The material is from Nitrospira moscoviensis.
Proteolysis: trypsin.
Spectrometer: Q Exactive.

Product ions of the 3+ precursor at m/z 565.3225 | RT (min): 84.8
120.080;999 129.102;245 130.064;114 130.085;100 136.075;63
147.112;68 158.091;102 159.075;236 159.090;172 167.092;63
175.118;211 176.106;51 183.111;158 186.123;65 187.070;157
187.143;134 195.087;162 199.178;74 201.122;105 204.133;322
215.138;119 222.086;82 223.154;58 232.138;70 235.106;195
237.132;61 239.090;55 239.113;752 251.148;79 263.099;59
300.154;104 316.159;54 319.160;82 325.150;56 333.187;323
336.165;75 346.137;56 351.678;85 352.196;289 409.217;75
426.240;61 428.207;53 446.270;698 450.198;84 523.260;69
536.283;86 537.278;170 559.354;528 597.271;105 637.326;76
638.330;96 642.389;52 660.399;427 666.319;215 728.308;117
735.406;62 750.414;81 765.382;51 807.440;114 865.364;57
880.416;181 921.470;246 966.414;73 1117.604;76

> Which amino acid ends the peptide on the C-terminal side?
R (arginine).

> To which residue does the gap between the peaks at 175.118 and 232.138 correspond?
Gap: 57.020 | Match: glycine (G) | Residue mass: 57.021

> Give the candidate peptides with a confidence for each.
DALVHTLGNLTLLTGR
Certainty: near certain

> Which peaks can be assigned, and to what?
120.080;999[n/a] 129.102;245[n/a] 130.064;114[n/a] 130.085;100[n/a] 136.075;63[n/a]
147.112;68[n/a] 158.091;102[y_1-NH3] 159.075;236[a_2] 159.090;172[n/a] 167.092;63[n/a]
175.118;211[y_1] 176.106;51[n/a] 183.111;158[n/a] 186.123;65[n/a] 187.070;157[b_2]
187.143;134[n/a] 195.087;162[n/a] 199.178;74[n/a] 201.122;105[n/a] 204.133;322[n/a]
215.138;119[n/a] 222.086;82[n/a] 223.154;58[n/a] 232.138;70[y_2] 235.106;195[n/a]
237.132;61[n/a] 239.090;55[n/a] 239.113;752[n/a] 251.148;79[n/a] 263.099;59[n/a]
300.154;104[b_3] 316.159;54[y_3-NH3] 319.160;82[n/a] 325.150;56[n/a] 333.187;323[y_3]
336.165;75[n/a] 346.137;56[n/a] 351.678;85[n/a] 352.196;289[internal HTL] 409.217;75[internal HTLG]
426.240;61[n/a] 428.207;53[n/a] 446.270;698[y_4] 450.198;84[n/a] 523.260;69[n/a]
536.283;86[b_5] 537.278;170[n/a] 559.354;528[y_5] 597.271;105[n/a] 637.326;76[b_6]
638.330;96[n/a] 642.389;52[y_6-H2O] 660.399;427[y_6] 666.319;215[n/a] 728.308;117[n/a]
735.406;62[n/a] 750.414;81[b_7] 765.382;51[n/a] 807.440;114[b_8] 865.364;57[n/a]
880.416;181[n/a] 921.470;246[b_9] 966.414;73[n/a] 1117.604;76[b_11-H2O]

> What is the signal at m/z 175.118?
m/z 175.118 is identified as y_1, representing the last residue (R), charge 1+.

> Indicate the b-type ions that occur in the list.
b2, b3, b5, b6, b7, b8 and b9.

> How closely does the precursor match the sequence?
The calculated m/z comes out at 565.3247, for an error of -3.9 ppm.